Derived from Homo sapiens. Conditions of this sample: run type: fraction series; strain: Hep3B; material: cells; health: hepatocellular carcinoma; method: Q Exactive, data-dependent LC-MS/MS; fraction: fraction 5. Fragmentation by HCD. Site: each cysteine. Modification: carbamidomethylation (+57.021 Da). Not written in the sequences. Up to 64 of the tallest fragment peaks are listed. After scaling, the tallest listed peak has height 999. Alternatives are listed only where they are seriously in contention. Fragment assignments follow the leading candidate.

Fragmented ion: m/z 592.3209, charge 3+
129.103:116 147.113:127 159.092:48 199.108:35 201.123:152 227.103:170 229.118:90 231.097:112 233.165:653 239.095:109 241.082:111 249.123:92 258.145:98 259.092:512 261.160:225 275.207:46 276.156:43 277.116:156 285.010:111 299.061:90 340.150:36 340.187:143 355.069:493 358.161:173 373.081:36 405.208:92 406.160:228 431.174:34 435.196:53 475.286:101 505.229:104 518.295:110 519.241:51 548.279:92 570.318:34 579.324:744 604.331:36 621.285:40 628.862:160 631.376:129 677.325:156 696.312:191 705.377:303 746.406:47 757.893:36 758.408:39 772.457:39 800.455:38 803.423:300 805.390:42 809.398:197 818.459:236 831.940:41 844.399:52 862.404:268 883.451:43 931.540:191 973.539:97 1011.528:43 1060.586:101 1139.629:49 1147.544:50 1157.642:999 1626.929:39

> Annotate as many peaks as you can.
y1 +K (147.113); y2 +K (275.207); y4 +AE (475.286); y5 +E (604.331); y6 +T (705.377); y7 +L (818.459); y8 +L (931.540); y9 +E (1060.586); y10 +P (1157.642); y10(2+) (579.324); y11(2+) +V (628.862); y13(2+) +EE (757.893); b2 +LF (261.160); b4 +EE (519.241); b7 +VPE (844.399); y1-H2O (129.103); y7-H2O (800.455); y10-H2O (1139.629); y10-H2O(2+) (570.318); a2 (233.165); int PE-CO (199.108); int EV-CO (201.123); int PE (227.103); int EV (229.118); int TE (231.097); int EE-H2O (241.082); int FE-CO (249.123); int EK (258.145); int EE (259.092); int FE (277.116); int EEV-H2O (340.150); int PEL (340.187); int EEV (358.161); int FEE (406.160); int TEAE (431.174); int FEEV (505.229)

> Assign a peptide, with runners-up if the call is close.
LFEEVPELLTEAEKK, 99%

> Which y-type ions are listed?
y1, y2, y4, y5, y6, y7, y8, y9, y10, y11 and y13.

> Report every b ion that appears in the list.
b2, b4 and b7.